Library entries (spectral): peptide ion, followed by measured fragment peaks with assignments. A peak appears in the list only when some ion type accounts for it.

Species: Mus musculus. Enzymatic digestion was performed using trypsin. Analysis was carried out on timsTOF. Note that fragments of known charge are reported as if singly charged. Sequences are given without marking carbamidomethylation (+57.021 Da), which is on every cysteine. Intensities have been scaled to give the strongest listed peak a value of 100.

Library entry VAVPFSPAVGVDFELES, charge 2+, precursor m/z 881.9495
1. 171.112 : 100.0 b2
2. 217.081 : 87.6 y2-H2O
3. 599.318 : 58.2 internal PFSPAV
4. 332.159 : 57.1 internal PFS
5. 392.144 : 38.7 internal DFE
6. 270.180 : 35.7 b3
7. 143.117 : 35.2 a2
8. 500.248 : 32.2 internal PFSPA
9. 539.280 : 27.3 internal PAVGVD
10. 868.491 : 26.9 b9
11. 769.421 : 24.6 b8
12. 268.165 : 22.4 internal AVP
13. 314.150 : 21.2 internal PFS-H2O
14. 1139.603 : 19.9 b12
15. 272.123 : 19.3 internal GVD
16. 601.334 : 18.8 b6
17. 424.257 : 16.5 internal PAVGV
18. 390.199 : 13.9 internal FEL
19. 330.165 : 13.5 y3-H2O
20. 1162.562 : 12.9 y11
21. 698.387 : 12.5 b7
22. 415.234 : 11.4 internal AVPF
23. 925.518 : 10.2 b10
24. 371.191 : 10.1 internal VGVD
25. 505.226 : 10.0 internal DFEL
26. 348.176 : 9.2 y3
27. 1024.583 : 9.1 b11
28. 355.198 : 8.3 internal SPAV
Chance of being right: 99%